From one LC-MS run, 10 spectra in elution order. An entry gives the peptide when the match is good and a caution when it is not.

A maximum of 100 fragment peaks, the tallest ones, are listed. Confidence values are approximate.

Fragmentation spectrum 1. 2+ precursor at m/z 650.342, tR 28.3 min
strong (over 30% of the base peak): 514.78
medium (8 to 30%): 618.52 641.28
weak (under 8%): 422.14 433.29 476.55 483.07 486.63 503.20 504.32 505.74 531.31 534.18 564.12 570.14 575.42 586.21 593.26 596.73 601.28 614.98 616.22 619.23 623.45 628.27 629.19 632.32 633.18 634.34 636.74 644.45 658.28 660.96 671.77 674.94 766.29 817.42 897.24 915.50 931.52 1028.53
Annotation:
  433.29 y(2)
  483.07 b(6)
  514.78 y(9)²⁺
  641.28 parent-H2O²⁺
  817.42 y(6)
  1028.53 y(9)
Hits:
1. DGVPGGPGETGK[+229.1629] 0.99
Elemental formula: C52[13C]4H91N14[15N]O20 | Matched intensity: 64% | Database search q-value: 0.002 | Protein: Collagen alpha-3(VI) chain (COL6A3, P12111)

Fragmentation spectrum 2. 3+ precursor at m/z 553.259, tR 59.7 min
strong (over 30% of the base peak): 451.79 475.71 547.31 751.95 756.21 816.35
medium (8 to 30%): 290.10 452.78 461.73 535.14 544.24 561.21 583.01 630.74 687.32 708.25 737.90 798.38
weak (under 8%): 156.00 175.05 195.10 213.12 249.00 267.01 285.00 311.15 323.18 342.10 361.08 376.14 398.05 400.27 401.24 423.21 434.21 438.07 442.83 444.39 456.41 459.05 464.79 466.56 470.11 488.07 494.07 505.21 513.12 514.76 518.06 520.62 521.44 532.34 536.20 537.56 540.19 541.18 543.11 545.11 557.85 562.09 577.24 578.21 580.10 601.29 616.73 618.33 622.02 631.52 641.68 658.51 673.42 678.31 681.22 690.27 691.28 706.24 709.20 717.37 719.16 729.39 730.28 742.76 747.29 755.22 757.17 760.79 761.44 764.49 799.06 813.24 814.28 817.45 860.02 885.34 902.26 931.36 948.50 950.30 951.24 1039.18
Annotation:
  156.00 y(1)
  267.01 y(2)-H2O
  285.00 y(2)
  423.21 y(6)²⁺
  451.79 y(7)²⁺
  475.71 b(7)²⁺
  544.24 b(3)
  545.11 b(3) M+1
  547.31 parent-H2O³⁺
  557.85 y(9)²⁺
  561.21 y(4)
  562.09 y(4) M+1
  630.74 b(9)²⁺
  687.32 b(10)²⁺
  708.25 y(5)
  709.20 y(5) M+1
  751.95 b(11)²⁺
  756.21 b(5)
  757.17 b(5) M+1
  813.24 b(6)
  814.28 b(6) M+1
  902.26 y(7)
  950.30 b(7)
  951.24 b(7) M+1
Hits:
1. [+229.1629]-GPC[+57.0215]PDGHFYLEH 0.99
Elemental formula: C72[13C]4H105N18[15N]O21S | Matched intensity: 57% | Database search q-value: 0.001 | Protein: Basement membrane-specific heparan sulfate proteoglycan core protein (HSPG2, P98160)

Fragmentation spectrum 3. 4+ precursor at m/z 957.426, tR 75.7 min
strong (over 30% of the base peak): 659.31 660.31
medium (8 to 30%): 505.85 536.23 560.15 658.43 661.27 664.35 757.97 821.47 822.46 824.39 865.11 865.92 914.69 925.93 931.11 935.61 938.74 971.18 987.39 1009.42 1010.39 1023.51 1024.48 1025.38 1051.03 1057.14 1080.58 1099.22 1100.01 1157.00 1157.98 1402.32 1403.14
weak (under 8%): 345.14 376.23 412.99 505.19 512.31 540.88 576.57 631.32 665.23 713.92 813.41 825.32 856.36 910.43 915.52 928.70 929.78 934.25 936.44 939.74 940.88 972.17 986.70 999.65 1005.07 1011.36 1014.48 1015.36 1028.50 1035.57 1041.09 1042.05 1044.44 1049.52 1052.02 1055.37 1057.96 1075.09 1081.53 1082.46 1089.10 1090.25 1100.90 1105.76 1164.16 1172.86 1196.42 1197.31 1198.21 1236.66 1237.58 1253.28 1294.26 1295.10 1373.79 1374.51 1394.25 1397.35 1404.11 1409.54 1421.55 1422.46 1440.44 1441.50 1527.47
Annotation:
  345.14 b(1)
  376.23 y(1)
  536.23 y(2)
  560.15 b(3)
  659.31 b(4)
  660.31 b(4) M+1
  664.35 y(3)
  665.23 y(3) M+1
  757.97 b(12)²⁺
  813.41 b(6)
  821.47 y(12)²⁺
  824.39 y(4)
  825.32 y(4) M+1
  865.11 y(13)²⁺
  910.43 b(7)
  1009.42 y(6)
  1023.51 b(8)
  1024.48 b(8) M+1
  1049.52 b(18)²⁺
  1080.58 b(9)
  1081.53 b(9) M+1
  1099.22 y(18)²⁺
  1236.66 y(20)²⁺
  1402.32 y(23)²⁺
Hits:
1. [+229.1629]-DSQVPGPIGC[+57.0215]NC[+57.0215]DPQGSVSSQC[+57.0215]DAAGQC[+57.0215]QC[+57.0215]K[+229.1629] isolated at M+1 0.75
2. [+229.1629]-DSQVPGPIGC[+57.0215]NC[+57.0215]DPQGSVSSQ[+0.9840]C[+57.0215]DAAGQC[+57.0215]QC[+57.0215]K[+229.1629] 0.05
3. another sequence or form 0.20
Either deamidation, or the instrument picked a heavier isotope.

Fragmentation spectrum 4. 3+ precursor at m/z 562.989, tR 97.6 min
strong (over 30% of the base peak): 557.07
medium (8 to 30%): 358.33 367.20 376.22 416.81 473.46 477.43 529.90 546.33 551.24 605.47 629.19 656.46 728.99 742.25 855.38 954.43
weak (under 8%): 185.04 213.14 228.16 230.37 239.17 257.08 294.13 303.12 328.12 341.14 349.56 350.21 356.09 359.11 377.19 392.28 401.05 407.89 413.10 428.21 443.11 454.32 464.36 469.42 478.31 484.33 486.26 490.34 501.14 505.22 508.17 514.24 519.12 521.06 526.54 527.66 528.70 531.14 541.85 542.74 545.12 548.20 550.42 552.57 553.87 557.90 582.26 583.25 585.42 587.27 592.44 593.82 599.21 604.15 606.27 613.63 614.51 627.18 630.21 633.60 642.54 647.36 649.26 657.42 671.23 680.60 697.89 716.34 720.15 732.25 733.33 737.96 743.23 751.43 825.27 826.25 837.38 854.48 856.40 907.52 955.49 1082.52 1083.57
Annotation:
  213.14 b(2)
  303.12 y(3)²⁺
  358.33 y(1)-H2O or y(4)-H2O²⁺
  367.20 y(4)²⁺
  376.22 y(1)
  377.19 y(1) M+1
  416.81 y(5)²⁺
  443.11 b(4)
  473.46 y(6)²⁺
  477.43 y(2) or b(9)²⁺
  529.90 y(7)²⁺
  541.85 b(10)²⁺
  557.07 parent-H2O³⁺
  605.47 y(3) or b(11)²⁺
  629.19 b(6)
  630.21 b(6) M+1
  647.36 b(12)-H2O²⁺
  656.46 b(12)²⁺
  716.34 y(4)-NH3
  728.99 y(11)-H2O²⁺
  733.33 y(4)
  737.96 y(11)²⁺
  742.25 b(7)
  743.23 b(7) M+1
  855.38 b(8)
  856.40 b(8) M+1
  954.43 b(9)
  955.49 b(9) M+1
  1082.52 b(10)
  1083.57 b(10) M+1
Hits:
1. VLDDGELLVQQTK[+229.1629] 0.99
Elemental formula: C71[13C]4H128N17[15N]O25 | Matched intensity: 68% | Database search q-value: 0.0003 | Protein: Vesicle-fusing ATPase (NSF, P46459)

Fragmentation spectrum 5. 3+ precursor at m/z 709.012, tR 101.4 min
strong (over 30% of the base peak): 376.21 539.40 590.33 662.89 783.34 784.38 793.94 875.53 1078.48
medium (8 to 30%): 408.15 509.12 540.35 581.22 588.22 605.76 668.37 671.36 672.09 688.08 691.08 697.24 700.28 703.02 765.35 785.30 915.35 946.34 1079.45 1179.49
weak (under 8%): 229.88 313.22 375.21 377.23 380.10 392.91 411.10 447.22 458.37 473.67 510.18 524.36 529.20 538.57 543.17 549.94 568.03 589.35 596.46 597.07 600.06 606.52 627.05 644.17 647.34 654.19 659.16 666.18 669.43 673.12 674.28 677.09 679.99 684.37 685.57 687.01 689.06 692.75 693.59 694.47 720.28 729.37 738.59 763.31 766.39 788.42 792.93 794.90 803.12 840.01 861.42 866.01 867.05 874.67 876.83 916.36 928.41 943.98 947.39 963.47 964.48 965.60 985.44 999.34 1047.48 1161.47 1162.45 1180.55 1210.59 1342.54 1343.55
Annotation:
  376.21 y(1)
  377.23 y(1) M+1
  524.36 y(6)²⁺
  539.40 y(2)
  540.35 y(2) M+1
  581.22 b(8)-H2O²⁺
  588.22 b(3)
  589.35 b(3) M+1
  590.33 b(8)²⁺
  605.76 y(7)²⁺
  662.89 b(9)-H2O²⁺
  668.37 y(3)
  669.43 y(3) M+1
  671.36 y(8)²⁺
  672.09 b(9)²⁺
  703.02 parent-H2O³⁺
  765.35 y(4)-H2O
  766.39 y(4)-H2O M+1
  783.34 y(4)
  793.94 b(11)²⁺
  875.53 b(12)²⁺
  915.35 b(6)
  916.36 b(6) M+1
  928.41 y(5)-H2O
  946.34 y(5)
  947.39 y(5) M+1
  1047.48 y(6)
  1078.48 b(7)
  1079.45 b(7) M+1
  1161.47 b(8)-H2O
  1179.49 b(8)
  1180.55 b(8) M+1
  1210.59 y(7)
  1342.54 b(9)
  1343.55 b(9) M+1
Hits:
1. [+229.1629]-NN[+0.9840]EPVMYTYDEYK[+229.1629] 0.50
2. [+229.1629]-N[+0.9840]NEPVMYTYDEYK[+229.1629] 0.45
These differ only in where the modification sits.
Protein: Collagen alpha-1(VIII) chain (COL8A1, P27658)

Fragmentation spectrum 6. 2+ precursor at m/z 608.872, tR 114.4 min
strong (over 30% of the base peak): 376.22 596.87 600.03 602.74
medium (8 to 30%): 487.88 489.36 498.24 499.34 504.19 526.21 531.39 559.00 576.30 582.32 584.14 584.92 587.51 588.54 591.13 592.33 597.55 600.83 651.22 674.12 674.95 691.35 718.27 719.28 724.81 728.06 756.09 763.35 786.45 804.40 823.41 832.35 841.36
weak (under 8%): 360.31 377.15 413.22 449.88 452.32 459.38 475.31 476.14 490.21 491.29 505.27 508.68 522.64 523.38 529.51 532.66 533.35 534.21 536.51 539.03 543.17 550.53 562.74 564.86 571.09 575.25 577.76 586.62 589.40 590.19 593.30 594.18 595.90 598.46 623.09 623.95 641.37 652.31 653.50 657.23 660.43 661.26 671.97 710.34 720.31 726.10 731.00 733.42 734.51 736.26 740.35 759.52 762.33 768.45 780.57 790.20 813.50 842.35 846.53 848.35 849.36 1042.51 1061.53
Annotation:
  376.22 y(1)
  377.15 y(1) M+1
  413.22 b(4)
  489.36 y(2)
  490.21 y(2) M+1
  498.24 a(5)
  526.21 b(5)
  576.30 y(3)
  600.03 parent-H2O²⁺
  641.37 b(6)
  691.35 y(4)
  710.34 b(7)-H2O
  786.45 y(5)-H2O
  804.40 y(5)
  823.41 b(8)-H2O
  841.36 b(8)
  842.35 b(8) M+1
Hits:
1. VVDVLDSIK[+229.1629] 0.99
Elemental formula: C52[13C]4H98N11[15N]O17 | Matched intensity: 34% | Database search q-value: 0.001 | Protein: Carbonic anhydrase 2 (CA2, P00918)

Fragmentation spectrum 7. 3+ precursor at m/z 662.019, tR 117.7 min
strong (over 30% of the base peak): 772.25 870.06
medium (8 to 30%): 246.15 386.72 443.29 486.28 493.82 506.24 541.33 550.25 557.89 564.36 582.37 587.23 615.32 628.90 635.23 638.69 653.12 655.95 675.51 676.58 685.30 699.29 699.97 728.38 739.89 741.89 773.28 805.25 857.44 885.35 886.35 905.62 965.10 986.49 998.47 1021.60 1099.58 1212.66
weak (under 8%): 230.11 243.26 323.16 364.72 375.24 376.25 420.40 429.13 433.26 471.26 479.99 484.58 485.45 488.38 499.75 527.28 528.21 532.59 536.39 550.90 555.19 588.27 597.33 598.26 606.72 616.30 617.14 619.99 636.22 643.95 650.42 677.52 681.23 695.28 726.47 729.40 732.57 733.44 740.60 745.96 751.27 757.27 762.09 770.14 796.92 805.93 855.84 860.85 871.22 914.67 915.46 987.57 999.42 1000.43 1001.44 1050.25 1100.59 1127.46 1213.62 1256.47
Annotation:
  246.15 y(2)
  364.72 b(4)²⁺
  375.24 y(3)
  386.72 y(6)²⁺
  443.29 y(7)²⁺
  486.28 b(2)
  493.82 b(6)²⁺ or b(10)³⁺
  499.75 y(8)²⁺
  506.24 y(4)
  541.33 b(7)-H2O²⁺
  550.25 b(7)²⁺
  564.36 y(9)²⁺
  597.33 b(3)-H2O
  615.32 b(3)
  616.30 b(3) M+1
  628.90 y(10)²⁺
  635.23 y(5)
  636.22 y(5) M+1
  655.95 parent-H2O³⁺
  675.51 b(9)²⁺
  685.30 y(11)²⁺
  728.38 b(4)
  729.40 b(4) M+1
  739.89 b(10)²⁺
  772.25 y(6)
  773.28 y(6) M+1
  857.44 b(5)
  870.06 b(12)²⁺
  885.35 y(7)
  886.35 y(7) M+1
  905.62 b(13)²⁺
  986.49 b(6)
  987.57 b(6) M+1
  998.47 y(8)
  999.42 y(8) M+1
  1099.58 b(7)
  1100.59 b(7) M+1
  1127.46 y(9)
  1212.66 b(8)
  1213.62 b(8) M+1
  1256.47 y(10)
Hits:
1. K[+229.1629]QELEEILHEMEAR 0.60
2. [+229.1629]-KQELEEILHEMEAR 0.40
These differ only in where the modification sits.
Protein: Myosin-11 (MYH11, P35749)

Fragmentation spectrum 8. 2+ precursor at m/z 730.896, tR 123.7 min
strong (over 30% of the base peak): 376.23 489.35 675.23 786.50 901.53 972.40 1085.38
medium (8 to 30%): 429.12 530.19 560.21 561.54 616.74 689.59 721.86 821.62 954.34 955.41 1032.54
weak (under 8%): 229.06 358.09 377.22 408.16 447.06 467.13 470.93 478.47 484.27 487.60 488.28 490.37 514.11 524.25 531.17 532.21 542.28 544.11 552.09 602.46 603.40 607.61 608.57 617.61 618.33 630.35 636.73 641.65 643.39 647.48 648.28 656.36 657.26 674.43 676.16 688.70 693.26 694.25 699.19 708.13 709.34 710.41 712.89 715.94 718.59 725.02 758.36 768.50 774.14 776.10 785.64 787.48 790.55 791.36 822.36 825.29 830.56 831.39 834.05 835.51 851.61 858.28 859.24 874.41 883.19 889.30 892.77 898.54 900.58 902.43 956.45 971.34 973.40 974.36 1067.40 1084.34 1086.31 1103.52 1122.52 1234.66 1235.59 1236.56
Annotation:
  229.06 b(2)
  358.09 b(3)
  376.23 y(1)
  377.22 y(1) M+1
  429.12 b(4)
  489.35 y(2)
  490.37 y(2) M+1
  542.28 b(5)-H2O
  560.21 b(5)
  602.46 y(3)
  603.40 y(3) M+1
  616.74 y(9)²⁺
  657.26 b(6)-H2O
  675.23 b(6)
  676.16 b(6) M+1
  689.59 y(4)
  721.86 parent-H2O²⁺
  768.50 y(5)-H2O
  786.50 y(5)
  787.48 y(5) M+1
  859.24 b(8)
  901.53 y(6)
  902.43 y(6) M+1
  954.34 b(9)-H2O
  955.41 b(9)-H2O M+1
  972.40 b(9)
  973.40 b(9) M+1
  1032.54 y(7)
  1067.40 b(10)-H2O
  1085.38 b(10)
  1086.31 b(10) M+1
  1103.52 y(8)
Hits:
1. DIEAMDPSILK[+229.1629] 0.99
Elemental formula: C61[13C]4H110N13[15N]O21S | Matched intensity: 70% | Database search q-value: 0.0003 | Protein: Vesicle-fusing ATPase (NSF, P46459)

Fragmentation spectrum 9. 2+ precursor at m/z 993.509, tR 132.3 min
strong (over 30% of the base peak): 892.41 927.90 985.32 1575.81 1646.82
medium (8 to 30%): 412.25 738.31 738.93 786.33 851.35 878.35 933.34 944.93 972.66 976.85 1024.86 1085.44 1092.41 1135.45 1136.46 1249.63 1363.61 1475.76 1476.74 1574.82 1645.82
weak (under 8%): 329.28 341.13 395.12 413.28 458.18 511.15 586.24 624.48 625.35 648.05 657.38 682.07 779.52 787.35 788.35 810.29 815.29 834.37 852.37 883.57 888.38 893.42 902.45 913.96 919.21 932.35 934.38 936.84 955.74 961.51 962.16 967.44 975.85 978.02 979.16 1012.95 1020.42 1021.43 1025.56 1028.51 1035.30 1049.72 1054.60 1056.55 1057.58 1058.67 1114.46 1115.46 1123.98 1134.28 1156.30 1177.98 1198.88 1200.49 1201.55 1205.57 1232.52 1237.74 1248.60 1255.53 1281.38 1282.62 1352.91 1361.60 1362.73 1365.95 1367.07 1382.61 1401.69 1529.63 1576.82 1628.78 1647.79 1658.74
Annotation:
  329.28 b(1)
  341.13 y(3)
  395.12 y(4)-NH3
  412.25 y(4)
  413.28 y(4) M+1
  458.18 b(2)
  511.15 y(5)
  586.24 b(3)
  657.38 b(4)
  738.31 y(7)
  786.33 b(5)
  787.35 b(5) M+1
  834.37 y(8)-NH3
  851.35 y(8)
  852.37 y(8) M+1
  892.41 b(14)²⁺
  927.90 b(15)²⁺
  933.34 b(6)
  934.38 b(6) M+1
  985.32 parent-NH3²⁺
  1020.42 b(7)
  1021.43 b(7) M+1
  1135.45 b(8)
  1200.49 y(11)
  1248.60 b(9)
  1362.73 b(10)
  1382.61 y(13)-H2O
  1475.76 b(11)
  1574.82 b(12)
  1628.78 b(13)-NH3
  1645.82 b(13)
Hits:
1. [+229.1629]-VEQAEFSDLNLVAHAN 0.99
Elemental formula: C84[13C]4H137N22[15N]O29 | Matched intensity: 45% | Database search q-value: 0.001 | Protein: Synapsin-1 (SYN1, P17600)

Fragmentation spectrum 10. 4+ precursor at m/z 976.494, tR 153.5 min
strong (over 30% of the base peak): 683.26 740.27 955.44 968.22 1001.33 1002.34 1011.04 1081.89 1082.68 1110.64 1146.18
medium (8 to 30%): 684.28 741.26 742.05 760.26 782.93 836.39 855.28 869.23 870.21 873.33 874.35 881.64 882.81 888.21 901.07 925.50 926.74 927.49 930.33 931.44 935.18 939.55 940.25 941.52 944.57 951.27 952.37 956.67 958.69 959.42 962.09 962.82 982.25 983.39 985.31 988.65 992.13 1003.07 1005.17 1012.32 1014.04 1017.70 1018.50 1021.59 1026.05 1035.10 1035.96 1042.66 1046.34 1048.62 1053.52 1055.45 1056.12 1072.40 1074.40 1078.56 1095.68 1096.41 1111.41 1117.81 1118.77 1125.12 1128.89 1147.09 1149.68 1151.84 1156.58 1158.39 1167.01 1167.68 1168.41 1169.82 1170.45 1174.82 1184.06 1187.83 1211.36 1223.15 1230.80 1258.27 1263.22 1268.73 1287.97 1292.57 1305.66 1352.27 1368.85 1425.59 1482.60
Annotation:
  683.26 y(7)
  684.28 y(7) M+1
  740.27 y(8)
  741.26 y(8) M+1
  760.26 b(7)
  855.28 b(8)-H2O
  873.33 b(8)
  930.33 b(9)
  931.44 b(9) M+1
  968.22 y(27)³⁺
  983.39 b(10)-H2O
  1001.33 b(10)
  1002.34 b(10) M+1
  1011.04 y(29)³⁺
  1053.52 y(11)
  1125.12 y(20)²⁺
  1268.73 y(23)²⁺
  1425.59 b(26)²⁺
Hits:
1. EEETEAAIGAPPTATEGPETK[+229.1629]PVLMALAEGPGAEGPR 0.99
Elemental formula: C165[13C]4H273N42[15N]O60S | Matched intensity: 32% | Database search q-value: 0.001 | Protein: Transcription intermediary factor 1-beta (TRIM28, Q13263)

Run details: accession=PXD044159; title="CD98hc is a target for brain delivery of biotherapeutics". Species: Homo sapiens. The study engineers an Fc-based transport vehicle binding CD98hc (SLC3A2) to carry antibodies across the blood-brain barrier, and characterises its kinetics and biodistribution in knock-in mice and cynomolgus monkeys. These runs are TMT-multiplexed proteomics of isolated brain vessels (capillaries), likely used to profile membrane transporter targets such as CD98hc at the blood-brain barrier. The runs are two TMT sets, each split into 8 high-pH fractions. Brain capillaries lysed in DDM buffer, sonicated, reduced/alkylated, TCA-precipitated, LysC/trypsin digested, TMT 10-plex labelled, pooled, high-pH reversed-phase fractionated into 8 fractions; LC-MS2/MS3 on Orbitrap Fusion. The sample was digested using trypsin. The peptide ions were fragmented by CID; the mass spectrometer was Orbitrap Fusion. The fragment scans are low resolution (about ±0.5 m/z).